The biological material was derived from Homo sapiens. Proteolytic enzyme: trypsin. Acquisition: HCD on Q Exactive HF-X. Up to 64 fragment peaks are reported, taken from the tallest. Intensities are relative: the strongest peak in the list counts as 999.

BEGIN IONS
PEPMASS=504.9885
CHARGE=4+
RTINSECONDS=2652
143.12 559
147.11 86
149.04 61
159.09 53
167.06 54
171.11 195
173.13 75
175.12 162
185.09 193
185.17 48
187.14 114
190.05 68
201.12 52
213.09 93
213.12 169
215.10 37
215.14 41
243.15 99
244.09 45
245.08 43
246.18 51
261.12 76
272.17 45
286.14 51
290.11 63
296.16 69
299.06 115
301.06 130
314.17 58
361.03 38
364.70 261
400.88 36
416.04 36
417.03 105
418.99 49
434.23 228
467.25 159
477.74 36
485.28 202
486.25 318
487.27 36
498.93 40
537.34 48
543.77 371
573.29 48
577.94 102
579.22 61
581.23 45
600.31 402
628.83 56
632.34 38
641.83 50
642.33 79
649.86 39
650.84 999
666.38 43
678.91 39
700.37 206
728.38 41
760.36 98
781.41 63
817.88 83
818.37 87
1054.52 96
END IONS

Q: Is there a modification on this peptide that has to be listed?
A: No, none to report.

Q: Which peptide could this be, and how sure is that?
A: AVDPDGDGHVSWDEYKVK [99%]

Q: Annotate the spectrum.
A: a2 (143.12) | b2 (171.11) | y15^3 (577.94) | y13^2 (760.36) | y8 (1054.52) | y1 (147.11) | y14^2 (817.88) | y6 (781.41) | internal-PDGDGH (579.22) | imm W (159.09) | b3 (286.14) | y2 (246.18) | y4 (537.34) | y5 (666.38)

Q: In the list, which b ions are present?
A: b2 and b3.

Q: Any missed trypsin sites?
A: missed=1; after K16.

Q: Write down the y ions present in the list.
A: y1, y2, y4, y5, y6, y8, y13, y14 and y15.